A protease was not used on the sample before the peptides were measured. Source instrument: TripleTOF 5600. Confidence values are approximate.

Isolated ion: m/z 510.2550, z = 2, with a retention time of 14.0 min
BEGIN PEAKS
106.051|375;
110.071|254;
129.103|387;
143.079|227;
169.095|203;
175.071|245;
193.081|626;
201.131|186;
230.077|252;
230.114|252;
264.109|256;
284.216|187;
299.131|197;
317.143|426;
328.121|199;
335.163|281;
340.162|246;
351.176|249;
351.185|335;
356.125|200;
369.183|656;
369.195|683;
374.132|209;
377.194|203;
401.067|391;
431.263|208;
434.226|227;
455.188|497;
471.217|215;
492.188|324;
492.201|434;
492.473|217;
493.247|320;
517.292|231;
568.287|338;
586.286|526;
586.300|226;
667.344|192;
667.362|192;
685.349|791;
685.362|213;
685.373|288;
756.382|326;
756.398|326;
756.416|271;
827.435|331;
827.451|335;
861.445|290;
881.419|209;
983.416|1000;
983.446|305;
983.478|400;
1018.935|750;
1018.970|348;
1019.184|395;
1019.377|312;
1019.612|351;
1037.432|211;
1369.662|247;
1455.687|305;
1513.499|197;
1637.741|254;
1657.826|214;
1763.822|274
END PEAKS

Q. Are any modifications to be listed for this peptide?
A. No, none to report.

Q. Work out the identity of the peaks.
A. 106.051: y1 +S, 193.081: y2 +S, 434.226: y5 +VAA, 230.077: b3 +DGG, 374.132: b5 +GS, 586.286: b7 +VL, 685.349: b8 +V, 756.382: b9 +A, 827.435: b10 +A, 175.071: y2-18, 317.143: y4-18, 356.125: b5-18, 455.188: b6-18, 667.344: b8-18, 230.114: internal AAS

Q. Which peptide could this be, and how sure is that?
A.
1) DGGGSVLVAASS 99%

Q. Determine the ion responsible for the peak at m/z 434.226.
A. For m/z 434.226, the assignment is y5: the last 5 residues (VAASS), charge 1+.